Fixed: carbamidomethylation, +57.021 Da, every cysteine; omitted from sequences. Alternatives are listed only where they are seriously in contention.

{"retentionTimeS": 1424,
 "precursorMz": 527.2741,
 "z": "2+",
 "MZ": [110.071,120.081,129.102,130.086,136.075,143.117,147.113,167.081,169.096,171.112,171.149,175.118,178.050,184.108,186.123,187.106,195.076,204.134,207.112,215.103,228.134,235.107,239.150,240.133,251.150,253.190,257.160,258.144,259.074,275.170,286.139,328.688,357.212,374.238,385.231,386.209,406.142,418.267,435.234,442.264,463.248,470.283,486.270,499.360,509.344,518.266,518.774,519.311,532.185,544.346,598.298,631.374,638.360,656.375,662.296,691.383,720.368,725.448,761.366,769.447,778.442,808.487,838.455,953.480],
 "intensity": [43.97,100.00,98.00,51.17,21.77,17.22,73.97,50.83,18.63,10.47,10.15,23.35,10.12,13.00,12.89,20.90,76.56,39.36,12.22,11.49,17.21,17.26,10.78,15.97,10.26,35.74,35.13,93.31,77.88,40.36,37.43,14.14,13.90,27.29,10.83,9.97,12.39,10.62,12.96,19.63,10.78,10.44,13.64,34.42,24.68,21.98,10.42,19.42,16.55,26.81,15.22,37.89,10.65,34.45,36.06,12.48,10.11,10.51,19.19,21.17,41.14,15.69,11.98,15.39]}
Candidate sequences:
  QM(+15.99)FSGLVQK	0.99
PTMs: oxidation on M2; Share of listed intensity explained: 47%; Bond coverage: 6 of 8; Residues the ladder does not order: Q1-M2, G5-L6
Marked peaks: 120.081 is imm F, 129.102 is y_1-H2O, 258.144 is y_2-NH3, 259.074 is b_2-NH3, 147.113 is y_1, 130.086 is y_1-NH3, 778.442 is y_7, 275.170 is y_2, 631.374 is y_6, 662.296 is b_6-H2O, 257.160 is y_2-H2O, 374.238 is y_3, 544.346 is y_5, 518.266 is p-H2O 2+, 761.366 is b_7-H2O, 357.212 is y_3-NH3, 406.142 is b_3-NH3

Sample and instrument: Digestion was done with trypsin. Fragmentation: HCD; instrument: Q Exactive.